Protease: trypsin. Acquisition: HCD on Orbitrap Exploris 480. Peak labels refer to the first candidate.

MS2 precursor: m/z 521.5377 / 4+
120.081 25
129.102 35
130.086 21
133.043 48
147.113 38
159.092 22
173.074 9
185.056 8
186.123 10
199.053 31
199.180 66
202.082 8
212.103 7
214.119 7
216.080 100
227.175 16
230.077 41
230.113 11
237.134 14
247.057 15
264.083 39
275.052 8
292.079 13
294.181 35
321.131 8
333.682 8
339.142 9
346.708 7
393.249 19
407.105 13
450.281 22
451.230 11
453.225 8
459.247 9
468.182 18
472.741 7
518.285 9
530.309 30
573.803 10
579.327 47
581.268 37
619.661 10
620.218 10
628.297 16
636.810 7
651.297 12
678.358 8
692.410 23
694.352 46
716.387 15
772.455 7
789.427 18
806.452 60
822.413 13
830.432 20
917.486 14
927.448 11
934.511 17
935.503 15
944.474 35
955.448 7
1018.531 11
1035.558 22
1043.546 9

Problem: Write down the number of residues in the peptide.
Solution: 17 residues long.

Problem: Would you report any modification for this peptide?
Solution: No modifications to list.

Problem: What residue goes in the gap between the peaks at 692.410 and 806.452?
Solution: The match is asparagine (N): gap 114.042, residue mass 114.043.

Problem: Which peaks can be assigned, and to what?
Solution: 147.113 -> y1 | 450.281 -> y3 | 579.327 -> y4 | 692.410 -> y5 | 346.708 -> y5^2+ | 806.452 -> y6 | 934.511 -> y7 | 1035.558 -> y8 | 518.285 -> y8^2+ | 619.661 -> y15^3+ | 227.175 -> b2 | 694.352 -> b6 | 129.102 -> y1-H2O | 130.086 -> y1-NH3 | 917.486 -> y7-NH3 | 459.247 -> y7-NH3^2+ | 1018.531 -> y8-NH3 | 573.803 -> y9-NH3^2+ | 789.427 -> b7-H2O | 199.180 -> a2 | 321.131 -> internal SNH-H2O | 339.142 -> internal SNH | 468.182 -> internal SNHE | 120.081 -> imm F

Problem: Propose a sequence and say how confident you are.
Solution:
  LLSNHELLQTQNIEFRK [0.99]

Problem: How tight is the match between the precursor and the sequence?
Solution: The calculated m/z is 521.5378, so the error is -0.2 ppm.

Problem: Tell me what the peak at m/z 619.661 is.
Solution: m/z 619.661 is due to y15^3+, that is, the last 15 residues (SNHELLQTQNIEFRK), charge 3+.